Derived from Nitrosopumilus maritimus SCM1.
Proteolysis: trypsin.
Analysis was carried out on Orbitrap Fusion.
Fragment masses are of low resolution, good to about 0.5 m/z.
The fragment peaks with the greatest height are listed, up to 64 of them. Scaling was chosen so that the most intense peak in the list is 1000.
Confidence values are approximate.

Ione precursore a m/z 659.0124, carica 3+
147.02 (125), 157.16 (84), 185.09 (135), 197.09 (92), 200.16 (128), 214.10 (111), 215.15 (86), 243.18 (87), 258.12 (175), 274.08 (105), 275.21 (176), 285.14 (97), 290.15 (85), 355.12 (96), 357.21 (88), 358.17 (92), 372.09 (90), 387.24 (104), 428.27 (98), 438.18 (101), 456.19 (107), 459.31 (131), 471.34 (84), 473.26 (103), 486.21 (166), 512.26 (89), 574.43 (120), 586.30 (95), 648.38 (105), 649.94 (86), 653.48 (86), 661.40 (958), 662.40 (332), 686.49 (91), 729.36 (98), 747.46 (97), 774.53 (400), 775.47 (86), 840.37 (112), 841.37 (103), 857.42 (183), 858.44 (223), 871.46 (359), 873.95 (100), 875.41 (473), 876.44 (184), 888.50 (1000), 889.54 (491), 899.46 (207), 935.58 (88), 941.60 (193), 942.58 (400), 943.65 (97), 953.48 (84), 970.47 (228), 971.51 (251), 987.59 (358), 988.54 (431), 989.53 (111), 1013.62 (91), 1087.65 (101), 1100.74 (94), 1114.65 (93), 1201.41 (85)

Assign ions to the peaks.
y8 = 888.50 | y6 = 661.40 | y8+i = 889.54 | b8 = 875.41 | b9 = 988.54 | y7 = 774.53 | y8-17 = 871.46 | y9 = 987.59 | y6+i = 662.40 | b9-18 or y9-17 = 970.47 | b8-17 = 858.44 | b8+i = 876.44 | b8-18 = 857.42 | y2 = 275.21 | y4 = 459.31 | y1 = 147.02 | y5 = 574.43 | b9+i = 989.53 | b10 = 1087.65 | b7-17 = 729.36 | y10 = 1100.74 | y7+i = 775.47 | b3 = 290.15

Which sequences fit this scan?
MGTLTNQELVNLSDALQK
Assignment confidence: secure

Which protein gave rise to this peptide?
Type 2 DNA topoisomerase 6 subunit B (top6B, A9A3P2), residues 392 to 409.

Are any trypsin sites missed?
None were missed.

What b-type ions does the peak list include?
b3, b8, b9 and b10.

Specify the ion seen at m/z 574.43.
It is y5 at m/z 574.43: the last 5 residues (DALQK), charge 1+.